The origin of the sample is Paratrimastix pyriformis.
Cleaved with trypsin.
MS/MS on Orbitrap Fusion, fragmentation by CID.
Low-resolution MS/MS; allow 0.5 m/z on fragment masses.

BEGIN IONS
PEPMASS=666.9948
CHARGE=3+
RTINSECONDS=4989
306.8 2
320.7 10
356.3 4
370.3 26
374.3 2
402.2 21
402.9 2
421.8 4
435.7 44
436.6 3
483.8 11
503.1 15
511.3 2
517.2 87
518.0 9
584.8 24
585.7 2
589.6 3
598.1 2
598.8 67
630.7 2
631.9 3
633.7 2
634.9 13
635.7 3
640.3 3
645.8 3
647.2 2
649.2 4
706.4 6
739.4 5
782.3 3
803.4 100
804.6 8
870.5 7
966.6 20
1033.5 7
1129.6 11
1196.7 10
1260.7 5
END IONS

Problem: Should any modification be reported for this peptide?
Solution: Modified: yes (a TMT 6/10/11-plex tag on the N-terminus).

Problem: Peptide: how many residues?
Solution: Length: 15 residues.

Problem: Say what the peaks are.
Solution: y5 at 649.2; y6 +G at 706.4; y7 +P at 803.4; y7++ at 402.2; y8 +Y at 966.6; y8++ at 483.8; y9 +Y at 1129.6; y10 +M at 1260.7; y10++ at 630.7; b2 +[TMT6plex]-SG at 374.3; b3 +H at 511.3; b4 +E at 640.3; b4++ at 320.7; b5 +V at 739.4; b5++ at 370.3; b6 +M at 870.5; b6++ at 435.7; b7 +Y at 1033.5; b8 +Y at 1196.7; b8++ at 598.8; b9++ +P at 647.2; b12++ +GNV at 782.3; b2-H2O at 356.3; b7++ or y4-H2O at 517.2; y7 13C at 804.6

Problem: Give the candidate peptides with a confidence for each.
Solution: [TMT6plex]-SGHEVMYYPGNVNFR (99%)

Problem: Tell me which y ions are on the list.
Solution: y5, y6, y7, y8, y9 and y10.

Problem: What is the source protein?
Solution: Cobalamin synthesis protein P47K (PAPYR_6463, A0ABQ8UME8), residues 808 to 822.

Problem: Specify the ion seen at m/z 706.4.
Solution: m/z 706.4, ion y6, the last 6 residues (GNVNFR), charge 1+.

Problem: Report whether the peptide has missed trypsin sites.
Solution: None present.